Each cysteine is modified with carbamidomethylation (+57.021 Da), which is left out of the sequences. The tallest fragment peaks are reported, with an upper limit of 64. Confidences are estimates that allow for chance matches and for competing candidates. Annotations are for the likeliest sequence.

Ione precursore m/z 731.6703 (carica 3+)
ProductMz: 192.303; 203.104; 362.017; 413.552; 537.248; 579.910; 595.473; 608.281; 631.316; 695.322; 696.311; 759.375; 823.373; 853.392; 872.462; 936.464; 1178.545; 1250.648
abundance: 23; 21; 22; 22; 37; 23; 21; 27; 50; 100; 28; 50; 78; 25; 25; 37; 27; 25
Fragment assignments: 537.248 [y4] | 608.281 [y5 +A] | 695.322 [y6 +S] | 823.373 [y7 +Q] | 936.464 [y8 +L] | 1178.545 [y11 +GGQ] | 631.316 [y6-CH4SO] | 759.375 [y7-CH4SO] | 872.462 [y8-CH4SO] | 203.104 [a2]
Match: TEGSNAGGAAQAGGQLQSASQM[Oxidation]R, probability 90%
Modified residues: oxidation on M22; Molecular formula: C84H141N31O36S; Calculated monoisotopic mass: 2191.9876 Da; Mass error: +0.7 ppm; Bonds covered: 6 of 22; From protein: Uncharacterized protein (RvY_08490-2, A0A1D1VF63); Protein positions: 203-225; Cleavage: one end was not made by the enzyme

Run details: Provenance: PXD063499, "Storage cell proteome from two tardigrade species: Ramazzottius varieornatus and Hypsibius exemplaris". Organisms in this study: Ramazzottius varieornatus and Hypsibius exemplaris. The sample: material: storage cells; treatment: starved 48 h. Proteins were proteolysed with trypsin. MS/MS on Orbitrap Exploris 480, fragmentation by HCD.